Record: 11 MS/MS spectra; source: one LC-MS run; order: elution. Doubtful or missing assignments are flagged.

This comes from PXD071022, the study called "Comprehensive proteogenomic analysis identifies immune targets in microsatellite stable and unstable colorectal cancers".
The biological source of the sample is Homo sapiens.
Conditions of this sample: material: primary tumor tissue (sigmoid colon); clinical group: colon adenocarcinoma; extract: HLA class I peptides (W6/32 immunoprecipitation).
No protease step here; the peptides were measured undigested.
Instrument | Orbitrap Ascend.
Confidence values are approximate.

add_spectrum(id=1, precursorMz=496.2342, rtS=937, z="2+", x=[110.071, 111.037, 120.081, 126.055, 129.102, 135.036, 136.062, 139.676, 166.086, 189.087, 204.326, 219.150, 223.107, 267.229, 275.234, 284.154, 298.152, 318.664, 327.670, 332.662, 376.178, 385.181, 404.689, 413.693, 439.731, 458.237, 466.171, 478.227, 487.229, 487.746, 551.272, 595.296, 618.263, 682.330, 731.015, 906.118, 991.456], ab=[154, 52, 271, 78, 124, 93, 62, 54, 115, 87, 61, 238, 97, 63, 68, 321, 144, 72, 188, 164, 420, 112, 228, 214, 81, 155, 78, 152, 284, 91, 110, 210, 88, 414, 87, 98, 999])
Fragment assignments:
y1 +F	166.086
y2 +G	223.107
b4	458.237
b5 +H	595.296
b5(2+)	298.152
b6 +S	682.330
b7(2+) +S	385.181
b8(2+) +G	413.693
b6-18(2+)	332.662
b7-18(2+)	376.178
b8-18(2+)	404.689
p-18(2+)	487.229
p	991.456
imm(H)	110.071
imm(F)	120.081
Candidate: REATHSSGF
How sure: high
PTMs: none
From protein: Mitotic checkpoint serine/threonine-protein kinase BUB1 beta (BUB1B, O60566)
Order taken from the database: R1-T4

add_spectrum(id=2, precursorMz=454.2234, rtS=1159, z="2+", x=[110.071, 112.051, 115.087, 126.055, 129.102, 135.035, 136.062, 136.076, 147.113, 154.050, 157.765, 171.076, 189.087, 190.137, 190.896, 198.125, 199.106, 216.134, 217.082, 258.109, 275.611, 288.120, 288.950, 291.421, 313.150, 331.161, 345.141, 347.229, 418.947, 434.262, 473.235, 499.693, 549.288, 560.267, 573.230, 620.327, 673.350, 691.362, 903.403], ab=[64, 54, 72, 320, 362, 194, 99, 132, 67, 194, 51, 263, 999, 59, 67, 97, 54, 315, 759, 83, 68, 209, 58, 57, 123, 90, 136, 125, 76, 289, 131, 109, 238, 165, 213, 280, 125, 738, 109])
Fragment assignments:
y3 +KSL	347.229
y4 +S	434.262
y5 +D	549.288
y6 +A	620.327
y7 +A	691.362
b2 +SE	217.082
b3 +A	288.120
y7-18	673.350
a2	189.087
SK-18 internal	198.125
SK internal	216.134
AAD internal	258.109
DSK-18 internal	313.150
DSK internal	331.161
AADS internal	345.141
Candidate: SEAADSKSL
How sure: high
PTMs: none
From protein: Beta/gamma crystallin domain-containing protein 1 (CRYBG1, Q9Y4K1)
Order taken from the database: S1-E2, K7-L9

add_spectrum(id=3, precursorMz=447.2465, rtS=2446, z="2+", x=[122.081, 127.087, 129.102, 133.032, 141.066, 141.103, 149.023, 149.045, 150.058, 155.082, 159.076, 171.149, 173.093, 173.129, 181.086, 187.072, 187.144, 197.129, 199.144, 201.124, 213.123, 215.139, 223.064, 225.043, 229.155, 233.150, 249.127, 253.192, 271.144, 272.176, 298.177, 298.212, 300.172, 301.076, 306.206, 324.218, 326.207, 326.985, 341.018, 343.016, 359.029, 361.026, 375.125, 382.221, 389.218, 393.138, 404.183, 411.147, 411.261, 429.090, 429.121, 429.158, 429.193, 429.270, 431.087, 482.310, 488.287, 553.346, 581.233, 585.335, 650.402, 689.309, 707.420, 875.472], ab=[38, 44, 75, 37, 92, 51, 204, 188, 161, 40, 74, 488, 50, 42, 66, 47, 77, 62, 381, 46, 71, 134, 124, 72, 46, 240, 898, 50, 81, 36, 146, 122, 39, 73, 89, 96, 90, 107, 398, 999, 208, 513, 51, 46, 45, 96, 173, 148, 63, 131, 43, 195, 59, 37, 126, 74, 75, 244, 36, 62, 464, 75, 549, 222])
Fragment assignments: none
Candidate: not identified

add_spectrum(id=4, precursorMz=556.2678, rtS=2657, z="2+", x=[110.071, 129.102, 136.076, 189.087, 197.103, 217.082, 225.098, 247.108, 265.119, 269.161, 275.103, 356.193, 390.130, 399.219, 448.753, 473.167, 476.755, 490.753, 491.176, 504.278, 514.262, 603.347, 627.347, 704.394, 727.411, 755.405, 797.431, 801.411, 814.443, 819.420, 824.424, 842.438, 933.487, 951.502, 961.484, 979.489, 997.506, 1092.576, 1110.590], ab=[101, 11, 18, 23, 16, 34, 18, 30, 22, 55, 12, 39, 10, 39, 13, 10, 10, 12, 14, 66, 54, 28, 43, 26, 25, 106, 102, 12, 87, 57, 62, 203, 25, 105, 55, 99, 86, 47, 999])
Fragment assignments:
y4	504.278
y5 +V	603.347
y6 +T	704.394
y7 +D	819.420
y7-18	801.411
b2-18	275.103
b3-18	390.130
b4-18	491.176
a2	265.119
imm(Y)	136.076
Candidate: EYDTVTREV
How sure: high
PTMs: none
From protein: Adipocyte plasma membrane-associated protein (APMAP, Q9HDC9)
Order taken from the database: E1-Y2, T6-V9
Likely also present: REVEIQSHL, charge 2, m/z 555.80; its peaks: y2 269.161, y3 356.193, b4 514.262, b5 627.347, b6 755.405, b7 842.438, b8 979.489

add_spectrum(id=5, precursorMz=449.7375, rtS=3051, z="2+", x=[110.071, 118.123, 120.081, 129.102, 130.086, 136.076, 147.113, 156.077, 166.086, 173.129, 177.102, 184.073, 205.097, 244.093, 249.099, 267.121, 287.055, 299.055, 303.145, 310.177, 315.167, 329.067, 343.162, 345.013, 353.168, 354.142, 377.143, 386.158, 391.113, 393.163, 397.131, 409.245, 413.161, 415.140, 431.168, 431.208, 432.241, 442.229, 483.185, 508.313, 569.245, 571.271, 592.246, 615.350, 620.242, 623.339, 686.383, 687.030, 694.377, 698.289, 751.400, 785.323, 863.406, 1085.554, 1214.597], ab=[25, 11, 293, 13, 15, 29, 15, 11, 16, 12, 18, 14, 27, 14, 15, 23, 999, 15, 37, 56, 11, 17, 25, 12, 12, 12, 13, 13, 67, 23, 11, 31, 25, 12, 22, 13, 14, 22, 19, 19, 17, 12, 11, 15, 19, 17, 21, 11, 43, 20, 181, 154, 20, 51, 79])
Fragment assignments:
y1 +K	147.113
y2 +Y	310.177
y3 +V	409.245
y4 +V	508.313
y5 +D	623.339
y6 +A	694.377
y7 +G	751.400
b2 +FG	205.097
y1-18	129.102
y1-17	130.086
a2	177.102
GAD internal	244.093
GADV internal	343.162
imm(F)	120.081
imm(Y)	136.076
Candidate: FGADVVYK
How sure: very high
PTMs: none
From protein: Bactericidal permeability-increasing protein (BPI, P17213)
Order taken from the database: none

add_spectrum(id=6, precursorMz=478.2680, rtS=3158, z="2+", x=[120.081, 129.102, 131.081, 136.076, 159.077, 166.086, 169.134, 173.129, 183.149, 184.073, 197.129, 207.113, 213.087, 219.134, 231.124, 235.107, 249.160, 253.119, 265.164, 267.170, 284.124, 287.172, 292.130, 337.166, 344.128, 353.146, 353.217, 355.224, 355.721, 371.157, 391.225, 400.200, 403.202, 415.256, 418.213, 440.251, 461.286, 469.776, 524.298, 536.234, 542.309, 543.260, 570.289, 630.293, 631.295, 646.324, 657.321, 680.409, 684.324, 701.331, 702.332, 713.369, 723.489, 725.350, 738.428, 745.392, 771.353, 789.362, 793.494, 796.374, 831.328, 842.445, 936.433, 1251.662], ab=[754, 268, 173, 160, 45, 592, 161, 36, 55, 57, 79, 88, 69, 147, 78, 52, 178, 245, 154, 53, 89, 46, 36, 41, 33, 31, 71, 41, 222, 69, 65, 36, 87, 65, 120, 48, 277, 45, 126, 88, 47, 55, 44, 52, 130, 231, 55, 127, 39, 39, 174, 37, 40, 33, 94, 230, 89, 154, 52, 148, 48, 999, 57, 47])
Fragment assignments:
y4	403.202
y6 +DK	646.324
y7 +V	745.392
y8 +P	842.445
a2	183.149
Candidate: LPVDKPVGM
How sure: moderate
Likely also present: YIKHPVSL, charge 2, m/z 478.78; its peaks: y2 219.134, y4 415.256, b4 542.309, y6 680.409, b6 738.428, y7 793.494

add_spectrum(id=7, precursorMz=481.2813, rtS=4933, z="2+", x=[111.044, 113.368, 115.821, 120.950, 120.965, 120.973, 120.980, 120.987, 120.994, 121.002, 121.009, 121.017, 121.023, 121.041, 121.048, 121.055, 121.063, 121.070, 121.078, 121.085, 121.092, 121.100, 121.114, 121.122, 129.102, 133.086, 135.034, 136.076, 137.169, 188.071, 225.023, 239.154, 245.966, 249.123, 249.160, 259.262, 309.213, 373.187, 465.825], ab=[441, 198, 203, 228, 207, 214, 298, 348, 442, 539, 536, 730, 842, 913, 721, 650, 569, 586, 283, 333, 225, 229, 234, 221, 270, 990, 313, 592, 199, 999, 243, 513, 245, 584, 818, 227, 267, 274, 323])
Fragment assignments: none
Candidate: unknown

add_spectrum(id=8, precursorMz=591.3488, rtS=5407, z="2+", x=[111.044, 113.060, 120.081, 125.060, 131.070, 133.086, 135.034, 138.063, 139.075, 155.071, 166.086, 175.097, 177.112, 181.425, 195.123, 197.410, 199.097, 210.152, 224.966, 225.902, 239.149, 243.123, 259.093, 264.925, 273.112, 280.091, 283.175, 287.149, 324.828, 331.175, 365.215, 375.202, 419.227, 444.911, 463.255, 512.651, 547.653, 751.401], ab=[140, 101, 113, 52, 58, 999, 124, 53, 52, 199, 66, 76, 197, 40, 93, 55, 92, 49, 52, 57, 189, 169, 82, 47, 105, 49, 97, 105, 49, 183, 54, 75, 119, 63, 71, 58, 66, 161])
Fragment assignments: none
Candidate: unknown

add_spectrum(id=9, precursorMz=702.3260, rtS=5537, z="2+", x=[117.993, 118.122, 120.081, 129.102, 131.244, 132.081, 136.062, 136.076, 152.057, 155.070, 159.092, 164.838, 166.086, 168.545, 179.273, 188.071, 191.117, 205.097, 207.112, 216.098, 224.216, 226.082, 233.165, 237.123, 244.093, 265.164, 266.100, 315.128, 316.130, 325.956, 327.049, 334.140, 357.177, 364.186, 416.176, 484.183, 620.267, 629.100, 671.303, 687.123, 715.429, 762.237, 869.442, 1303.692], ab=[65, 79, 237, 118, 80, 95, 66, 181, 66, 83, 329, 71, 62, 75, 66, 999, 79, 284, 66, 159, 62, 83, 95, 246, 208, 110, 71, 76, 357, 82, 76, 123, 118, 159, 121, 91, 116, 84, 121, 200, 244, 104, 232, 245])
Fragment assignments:
y1 +W	205.097
y2 +E	334.140
y5 +TGQ	620.267
b2 +NE	244.093
b3 +I	357.177
b6 +GQE	671.303
y2-18	316.130
b2-18	226.082
a2	216.098
GQE internal	315.128
TGQE internal	416.176
imm(W)	159.092
Candidate: NEIGQELTGQEW
How sure: very high
PTMs: none
From protein: Toll-like receptor 3 (TLR3, O15455)
Order taken from the database: N1-E2, G4-E6, T8-Q10

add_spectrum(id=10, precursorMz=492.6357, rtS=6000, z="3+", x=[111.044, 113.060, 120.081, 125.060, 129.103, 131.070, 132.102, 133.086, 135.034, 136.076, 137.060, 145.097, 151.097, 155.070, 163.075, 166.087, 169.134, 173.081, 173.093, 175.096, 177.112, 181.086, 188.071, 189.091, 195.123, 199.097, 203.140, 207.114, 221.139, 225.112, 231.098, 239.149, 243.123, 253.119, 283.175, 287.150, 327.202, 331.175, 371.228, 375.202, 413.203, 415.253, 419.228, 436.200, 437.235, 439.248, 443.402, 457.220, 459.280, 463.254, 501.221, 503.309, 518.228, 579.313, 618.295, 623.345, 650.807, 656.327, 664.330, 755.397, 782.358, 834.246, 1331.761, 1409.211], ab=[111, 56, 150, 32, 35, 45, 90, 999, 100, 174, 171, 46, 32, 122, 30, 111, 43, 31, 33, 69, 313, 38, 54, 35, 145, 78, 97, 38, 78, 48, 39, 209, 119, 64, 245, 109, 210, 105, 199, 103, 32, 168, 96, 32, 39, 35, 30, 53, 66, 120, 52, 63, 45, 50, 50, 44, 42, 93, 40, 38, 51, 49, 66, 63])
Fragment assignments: none
Candidate: no peptide assigned

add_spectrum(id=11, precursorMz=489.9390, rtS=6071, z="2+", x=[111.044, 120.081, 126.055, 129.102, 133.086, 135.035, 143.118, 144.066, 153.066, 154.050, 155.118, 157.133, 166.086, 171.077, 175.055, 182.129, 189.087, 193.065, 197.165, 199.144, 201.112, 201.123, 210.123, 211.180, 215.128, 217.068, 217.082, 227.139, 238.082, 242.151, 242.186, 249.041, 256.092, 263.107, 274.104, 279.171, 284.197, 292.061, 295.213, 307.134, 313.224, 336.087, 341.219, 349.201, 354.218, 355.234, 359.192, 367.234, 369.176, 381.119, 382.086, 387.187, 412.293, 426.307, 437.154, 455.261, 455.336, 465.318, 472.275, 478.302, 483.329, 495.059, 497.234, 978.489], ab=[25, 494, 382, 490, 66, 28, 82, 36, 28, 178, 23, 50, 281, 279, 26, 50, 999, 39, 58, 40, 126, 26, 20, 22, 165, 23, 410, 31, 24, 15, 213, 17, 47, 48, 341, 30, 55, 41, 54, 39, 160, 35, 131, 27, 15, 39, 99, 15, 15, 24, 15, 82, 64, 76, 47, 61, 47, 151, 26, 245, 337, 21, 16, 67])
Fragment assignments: none
Candidate: none found